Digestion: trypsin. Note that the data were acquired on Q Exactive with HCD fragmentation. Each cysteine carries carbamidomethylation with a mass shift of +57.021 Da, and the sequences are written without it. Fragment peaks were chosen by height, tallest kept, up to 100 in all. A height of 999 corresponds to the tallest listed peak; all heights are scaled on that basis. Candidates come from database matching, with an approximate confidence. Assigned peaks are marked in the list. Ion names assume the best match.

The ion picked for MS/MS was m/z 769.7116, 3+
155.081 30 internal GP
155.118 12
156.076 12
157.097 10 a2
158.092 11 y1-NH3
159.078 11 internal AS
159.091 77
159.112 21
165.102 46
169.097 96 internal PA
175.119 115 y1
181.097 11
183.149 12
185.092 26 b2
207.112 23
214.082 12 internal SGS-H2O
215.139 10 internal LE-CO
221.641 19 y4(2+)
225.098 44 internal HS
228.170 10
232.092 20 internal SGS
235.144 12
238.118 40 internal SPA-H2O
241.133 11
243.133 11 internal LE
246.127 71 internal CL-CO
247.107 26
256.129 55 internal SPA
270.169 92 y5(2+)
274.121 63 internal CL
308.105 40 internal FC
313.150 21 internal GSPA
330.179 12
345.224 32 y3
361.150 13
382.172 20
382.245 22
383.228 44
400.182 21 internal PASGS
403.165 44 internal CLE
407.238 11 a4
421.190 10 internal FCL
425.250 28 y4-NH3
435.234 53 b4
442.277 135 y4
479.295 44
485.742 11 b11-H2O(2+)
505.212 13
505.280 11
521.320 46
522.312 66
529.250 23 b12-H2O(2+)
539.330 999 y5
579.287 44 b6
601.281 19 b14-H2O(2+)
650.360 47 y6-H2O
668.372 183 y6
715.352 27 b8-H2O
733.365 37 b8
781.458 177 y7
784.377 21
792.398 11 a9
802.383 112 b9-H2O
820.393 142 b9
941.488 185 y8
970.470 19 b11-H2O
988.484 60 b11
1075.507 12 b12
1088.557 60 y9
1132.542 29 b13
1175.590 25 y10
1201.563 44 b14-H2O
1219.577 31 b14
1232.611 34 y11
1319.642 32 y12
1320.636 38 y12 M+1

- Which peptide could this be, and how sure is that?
  SPLHSGPGSPASGSFCLEPPGLR
Posterior probability: 0.99

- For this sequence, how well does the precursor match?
  Calculation gives m/z 769.7111, hence an error of +0.7 ppm.

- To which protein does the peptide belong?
  Sterile alpha motif domain-containing protein 14 (Samd14, Q8K070), residues 84 to 106.

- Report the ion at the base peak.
  Peak at m/z 539.330, assigned y5: the last 5 residues (PPGLR), charge 1+.

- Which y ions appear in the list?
  y1, y3, y4, y5, y6, y7, y8, y9, y10, y11 and y12.